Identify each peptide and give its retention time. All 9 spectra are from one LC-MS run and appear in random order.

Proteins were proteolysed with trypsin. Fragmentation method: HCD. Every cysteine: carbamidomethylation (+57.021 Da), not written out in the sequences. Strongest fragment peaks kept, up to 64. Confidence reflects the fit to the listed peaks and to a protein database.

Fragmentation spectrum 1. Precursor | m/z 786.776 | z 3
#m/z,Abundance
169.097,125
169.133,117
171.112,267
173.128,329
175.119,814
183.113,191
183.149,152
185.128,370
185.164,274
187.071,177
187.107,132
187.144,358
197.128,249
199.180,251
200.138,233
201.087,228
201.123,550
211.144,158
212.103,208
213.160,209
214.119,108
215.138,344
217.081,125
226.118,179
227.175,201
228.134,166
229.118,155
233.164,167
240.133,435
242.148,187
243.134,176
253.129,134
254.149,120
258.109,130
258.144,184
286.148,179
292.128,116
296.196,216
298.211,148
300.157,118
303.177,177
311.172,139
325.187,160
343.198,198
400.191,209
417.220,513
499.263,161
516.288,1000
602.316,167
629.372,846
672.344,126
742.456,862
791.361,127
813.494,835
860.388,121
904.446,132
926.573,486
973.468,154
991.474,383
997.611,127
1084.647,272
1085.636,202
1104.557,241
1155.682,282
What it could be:
  ISIGYAEAEGLVASALALLVNQR (confidence 0.99)
Assigned peaks: [(175.119, "y1"), (303.177, "y2"), (417.220, "y3"), (516.288, "y4"), (629.372, "y5"), (742.456, "y6"), (813.494, "y7"), (926.573, "y8"), (997.611, "y9"), (1084.647, "y10"), (1155.682, "y11"), (201.123, "b2"), (991.474, "b10"), (1104.557, "b11"), (286.148, "y2-NH3"), (400.191, "y3-NH3"), (499.263, "y4-NH3"), (183.113, "b2-H2O"), (296.196, "b3-H2O"), (973.468, "b10-H2O"), (173.128, "a2"), (171.112, "internal-IG"), (185.128, "internal-AL"), (185.164, "internal-LV-CO"), (187.071, "internal-EG"), (199.180, "internal-LL-CO"), (201.087, "internal-AE"), (213.160, "internal-LV"), (214.119, "internal-VN"), (227.175, "internal-LL"), (240.133, "internal-SIG-H2O"), (258.109, "internal-AEG"), (258.144, "internal-SIG"), (292.128, "internal-GYA"), (298.211, "internal-LAL"), (300.157, "internal-EGL"), (343.198, "internal-ASAL")]
Retention time: 76.4 min

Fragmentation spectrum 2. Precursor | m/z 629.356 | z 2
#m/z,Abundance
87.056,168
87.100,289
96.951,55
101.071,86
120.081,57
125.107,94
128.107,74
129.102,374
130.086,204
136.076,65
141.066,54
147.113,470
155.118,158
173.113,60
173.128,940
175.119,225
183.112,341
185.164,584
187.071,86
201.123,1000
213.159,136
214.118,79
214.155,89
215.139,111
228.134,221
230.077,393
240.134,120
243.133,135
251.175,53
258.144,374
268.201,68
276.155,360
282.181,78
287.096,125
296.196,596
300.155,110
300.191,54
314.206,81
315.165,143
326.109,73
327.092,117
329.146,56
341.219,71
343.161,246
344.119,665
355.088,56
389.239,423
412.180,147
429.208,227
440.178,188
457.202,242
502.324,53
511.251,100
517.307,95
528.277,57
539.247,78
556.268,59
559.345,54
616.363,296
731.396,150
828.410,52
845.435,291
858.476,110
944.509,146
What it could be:
  LSLVNDGGIIEK (confidence 0.99)
Assigned peaks: [(147.113, "y1"), (276.155, "y2"), (389.239, "y3"), (502.324, "y4"), (559.345, "y5"), (616.363, "y6"), (731.396, "y7"), (845.435, "y8"), (944.509, "y9"), (201.123, "b2"), (314.206, "b3"), (129.102, "y1-H2O"), (130.086, "y1-NH3"), (258.144, "y2-H2O"), (828.410, "y8-NH3"), (183.112, "b2-H2O"), (296.196, "b3-H2O"), (173.128, "a2"), (185.164, "internal-LV-CO"), (213.159, "internal-LV"), (214.118, "internal-VN"), (215.139, "internal-IE-CO"), (228.134, "internal-GGI"), (230.077, "internal-ND"), (243.133, "internal-IE"), (282.181, "internal-SLV-H2O"), (287.096, "internal-NDG"), (300.191, "internal-SLV"), (329.146, "internal-VND"), (341.219, "internal-GGII"), (343.161, "internal-DGGI"), (344.119, "internal-NDGG"), (87.056, "immonium N")]
Retention time: 39.3 min

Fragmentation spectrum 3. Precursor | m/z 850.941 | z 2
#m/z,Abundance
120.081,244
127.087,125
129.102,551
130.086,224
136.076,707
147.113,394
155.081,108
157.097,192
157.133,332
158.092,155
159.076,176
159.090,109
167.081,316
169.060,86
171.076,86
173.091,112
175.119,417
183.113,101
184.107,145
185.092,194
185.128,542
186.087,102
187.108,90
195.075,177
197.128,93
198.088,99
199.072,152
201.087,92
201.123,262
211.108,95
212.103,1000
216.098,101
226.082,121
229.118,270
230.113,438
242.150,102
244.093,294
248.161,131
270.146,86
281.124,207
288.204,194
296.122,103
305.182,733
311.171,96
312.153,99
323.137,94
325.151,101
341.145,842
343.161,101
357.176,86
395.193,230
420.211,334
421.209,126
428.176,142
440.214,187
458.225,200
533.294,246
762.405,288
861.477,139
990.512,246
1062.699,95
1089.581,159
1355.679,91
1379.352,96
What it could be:
  IASPNEVEVTQLDGTK (confidence 0.99)
Assigned peaks: [(147.113, "y1"), (248.161, "y2"), (305.182, "y3"), (420.211, "y4"), (533.294, "y5"), (762.405, "y7"), (861.477, "y8"), (990.512, "y9"), (1089.581, "y10"), (185.128, "b2"), (129.102, "y1-H2O"), (130.086, "y1-NH3"), (157.133, "a2"), (323.137, "internal-PNE-H2O"), (325.151, "internal-NEV-H2O"), (341.145, "internal-PNE"), (343.161, "internal-NEV"), (357.176, "internal-QLD"), (428.176, "internal-SPNE"), (440.214, "internal-PNEV"), (458.225, "internal-EVTQ")]
Retention time: 34.0 min

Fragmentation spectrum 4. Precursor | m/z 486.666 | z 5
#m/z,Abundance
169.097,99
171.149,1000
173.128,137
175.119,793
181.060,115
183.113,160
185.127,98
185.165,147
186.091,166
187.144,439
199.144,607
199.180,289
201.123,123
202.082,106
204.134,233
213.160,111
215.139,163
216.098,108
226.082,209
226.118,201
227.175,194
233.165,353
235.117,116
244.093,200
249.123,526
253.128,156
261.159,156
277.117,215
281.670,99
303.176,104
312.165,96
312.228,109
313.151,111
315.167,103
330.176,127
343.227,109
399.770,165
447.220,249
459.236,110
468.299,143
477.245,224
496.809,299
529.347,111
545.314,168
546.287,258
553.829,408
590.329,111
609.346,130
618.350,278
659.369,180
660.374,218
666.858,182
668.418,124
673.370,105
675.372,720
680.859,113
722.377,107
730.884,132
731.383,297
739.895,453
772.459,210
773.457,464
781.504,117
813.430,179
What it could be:
  SNKFLTLFENENGHIRLLQR (confidence 0.99)
Assigned peaks: [(175.119, "y1"), (303.176, "y2"), (529.347, "y4"), (343.227, "y5++"), (399.770, "y6++"), (468.299, "y7++"), (496.809, "y8++"), (553.829, "y9++"), (618.350, "y10++"), (675.372, "y11++"), (739.895, "y12++"), (813.430, "y13++"), (202.082, "b2"), (330.176, "b3"), (477.245, "b4"), (590.329, "b5"), (668.418, "y5-NH3"), (781.504, "y6-NH3"), (545.314, "y9-NH3++"), (609.346, "y10-H2O++"), (666.858, "y11-NH3++"), (730.884, "y12-H2O++"), (731.383, "y12-NH3++"), (312.165, "b3-H2O"), (313.151, "b3-NH3"), (459.236, "b4-H2O"), (673.370, "b6-H2O"), (187.144, "internal-LT-CO"), (199.180, "internal-LL-CO"), (215.139, "internal-LT"), (216.098, "internal-EN-CO"), (226.082, "internal-EN-H2O"), (227.175, "internal-LL"), (233.165, "internal-FL-CO"), (244.093, "internal-EN"), (249.123, "internal-FE-CO"), (261.159, "internal-FL"), (277.117, "internal-FE")]
Retention time: 54.6 min

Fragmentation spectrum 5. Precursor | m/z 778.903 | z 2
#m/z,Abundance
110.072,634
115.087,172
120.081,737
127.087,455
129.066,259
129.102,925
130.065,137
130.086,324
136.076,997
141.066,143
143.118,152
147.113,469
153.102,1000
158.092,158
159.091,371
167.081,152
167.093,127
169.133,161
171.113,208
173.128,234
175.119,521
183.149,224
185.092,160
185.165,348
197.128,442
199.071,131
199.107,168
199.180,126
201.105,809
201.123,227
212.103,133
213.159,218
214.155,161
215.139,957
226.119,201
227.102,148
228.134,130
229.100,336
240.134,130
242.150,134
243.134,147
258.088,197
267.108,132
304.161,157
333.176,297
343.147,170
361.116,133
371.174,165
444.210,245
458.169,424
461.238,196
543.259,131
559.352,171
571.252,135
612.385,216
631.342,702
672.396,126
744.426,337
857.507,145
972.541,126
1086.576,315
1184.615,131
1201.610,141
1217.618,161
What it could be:
  EIPMNDLIGLQGEK (confidence 0.99)
Assigned peaks: [(147.113, "y1"), (333.176, "y3"), (461.238, "y4"), (631.342, "y6"), (744.426, "y7"), (857.507, "y8"), (972.541, "y9"), (1086.576, "y10"), (1217.618, "y11"), (243.134, "b2"), (129.102, "y1-H2O"), (130.086, "y1-NH3"), (444.210, "y4-NH3"), (215.139, "a2"), (361.116, "internal-MND"), (458.169, "internal-PMND"), (571.252, "internal-PMNDL")]
Retention time: 51.2 min

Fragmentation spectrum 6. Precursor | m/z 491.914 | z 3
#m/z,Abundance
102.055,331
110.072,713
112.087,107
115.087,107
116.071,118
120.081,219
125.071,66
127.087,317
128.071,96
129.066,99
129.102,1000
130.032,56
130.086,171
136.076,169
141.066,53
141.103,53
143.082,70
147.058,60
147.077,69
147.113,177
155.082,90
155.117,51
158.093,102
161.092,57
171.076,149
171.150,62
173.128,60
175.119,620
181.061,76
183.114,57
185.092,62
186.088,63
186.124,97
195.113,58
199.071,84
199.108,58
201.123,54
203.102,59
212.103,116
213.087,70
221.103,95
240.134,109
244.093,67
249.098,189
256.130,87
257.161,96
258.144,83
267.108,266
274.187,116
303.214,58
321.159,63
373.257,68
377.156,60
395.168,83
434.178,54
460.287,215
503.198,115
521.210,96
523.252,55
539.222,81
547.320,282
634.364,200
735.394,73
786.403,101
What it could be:
  EHQGSLSTSSSVVR (confidence 0.99)
Assigned peaks: [(175.119, "y1"), (274.187, "y2"), (373.257, "y3"), (460.287, "y4"), (547.320, "y5"), (735.394, "y7"), (267.108, "b2"), (395.168, "b3"), (539.222, "b5"), (158.093, "y1-NH3"), (257.161, "y2-NH3"), (249.098, "b2-H2O"), (377.156, "b3-H2O"), (434.178, "b4-H2O"), (521.210, "b5-H2O"), (102.055, "a1"), (173.128, "internal-SL-CO"), (183.114, "internal-SL-H2O"), (186.088, "internal-QG"), (201.123, "internal-SL"), (240.134, "internal-GSL-H2O"), (258.144, "internal-GSL"), (110.072, "immonium H"), (112.087, "immonium R-NH3")]
Retention time: 14.1 min

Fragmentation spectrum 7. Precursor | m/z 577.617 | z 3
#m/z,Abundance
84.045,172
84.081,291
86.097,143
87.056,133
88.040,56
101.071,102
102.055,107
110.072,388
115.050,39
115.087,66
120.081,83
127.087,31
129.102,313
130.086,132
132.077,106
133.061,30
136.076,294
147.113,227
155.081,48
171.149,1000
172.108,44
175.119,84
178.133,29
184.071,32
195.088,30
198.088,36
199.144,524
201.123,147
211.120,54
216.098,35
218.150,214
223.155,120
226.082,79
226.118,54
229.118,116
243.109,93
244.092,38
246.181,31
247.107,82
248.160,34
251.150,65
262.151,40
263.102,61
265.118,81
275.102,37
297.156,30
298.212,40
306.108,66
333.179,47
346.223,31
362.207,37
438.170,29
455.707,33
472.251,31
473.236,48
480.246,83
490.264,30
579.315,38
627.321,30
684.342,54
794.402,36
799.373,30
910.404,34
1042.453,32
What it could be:
  VVVVEYDQDGHQNTK (confidence 0.99)
Assigned peaks: [(147.113, "y1"), (248.160, "y2"), (362.207, "y3"), (490.264, "y4"), (627.321, "y5"), (684.342, "y6"), (799.373, "y7"), (1042.453, "y9"), (199.144, "b2"), (298.212, "b3"), (129.102, "y1-H2O"), (130.086, "y1-NH3"), (472.251, "y4-H2O"), (473.236, "y4-NH3"), (910.404, "y8-NH3"), (455.707, "y8-NH3++"), (171.149, "a2"), (195.088, "internal-GH"), (198.088, "internal-NT-H2O"), (201.123, "internal-VE-CO"), (216.098, "internal-NT"), (229.118, "internal-VE"), (243.109, "internal-QN"), (244.092, "internal-DQ"), (438.170, "internal-QDGH"), (84.045, "immonium E-H2O"), (84.081, "immonium K-NH3"), (87.056, "immonium N"), (88.040, "immonium D"), (101.071, "immonium Q"), (102.055, "immonium E"), (110.072, "immonium H"), (136.076, "immonium Y")]
Retention time: 17.9 min

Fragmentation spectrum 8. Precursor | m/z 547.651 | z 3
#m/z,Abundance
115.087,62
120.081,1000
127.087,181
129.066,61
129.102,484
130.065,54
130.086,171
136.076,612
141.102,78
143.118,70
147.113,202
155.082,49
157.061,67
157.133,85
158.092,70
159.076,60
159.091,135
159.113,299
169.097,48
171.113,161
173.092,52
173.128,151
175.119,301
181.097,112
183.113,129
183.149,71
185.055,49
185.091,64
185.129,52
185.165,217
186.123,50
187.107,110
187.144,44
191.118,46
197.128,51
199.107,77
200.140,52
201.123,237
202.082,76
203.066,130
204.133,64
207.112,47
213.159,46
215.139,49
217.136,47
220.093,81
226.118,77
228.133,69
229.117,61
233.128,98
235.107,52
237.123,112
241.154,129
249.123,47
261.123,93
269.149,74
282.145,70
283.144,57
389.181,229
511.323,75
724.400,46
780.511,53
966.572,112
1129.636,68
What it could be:
  VLPTTYGELRPPLGK (confidence 0.99)
Assigned peaks: [(147.113, "y1"), (204.133, "y2"), (159.113, "y3++"), (511.323, "y5"), (780.511, "y7"), (966.572, "y9"), (1129.636, "y10"), (213.159, "b2"), (129.102, "y1-H2O"), (130.086, "y1-NH3"), (186.123, "y2-H2O"), (187.107, "y2-NH3"), (185.165, "a2"), (136.076, "immonium Y")]
Retention time: 38.5 min

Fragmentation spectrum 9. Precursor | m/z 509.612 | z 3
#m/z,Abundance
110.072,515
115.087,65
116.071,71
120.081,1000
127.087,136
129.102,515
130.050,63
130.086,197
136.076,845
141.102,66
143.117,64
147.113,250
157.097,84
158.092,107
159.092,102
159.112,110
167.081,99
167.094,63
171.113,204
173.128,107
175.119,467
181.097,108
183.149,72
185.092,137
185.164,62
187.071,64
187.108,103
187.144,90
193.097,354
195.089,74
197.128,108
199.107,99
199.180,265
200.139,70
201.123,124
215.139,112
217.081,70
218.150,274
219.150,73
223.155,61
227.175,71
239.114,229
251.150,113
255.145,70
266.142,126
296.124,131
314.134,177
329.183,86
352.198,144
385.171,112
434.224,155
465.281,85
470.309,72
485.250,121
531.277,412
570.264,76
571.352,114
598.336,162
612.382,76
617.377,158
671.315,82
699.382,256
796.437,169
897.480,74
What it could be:
  LLTHLGFDVPSEAK (confidence 0.99)
Assigned peaks: [(147.113, "y1"), (218.150, "y2"), (434.224, "y4"), (531.277, "y5"), (266.142, "y5++"), (227.175, "b2"), (465.281, "b4"), (897.480, "b8"), (129.102, "y1-H2O"), (130.086, "y1-NH3"), (200.139, "y2-H2O"), (201.123, "y2-NH3"), (329.183, "y3-H2O"), (617.377, "b6-H2O"), (199.180, "a2"), (296.124, "internal-PSE-H2O"), (314.134, "internal-PSE"), (352.198, "internal-LTH"), (385.171, "internal-PSEA"), (110.072, "immonium H"), (120.081, "immonium F")]
Retention time: 41.0 min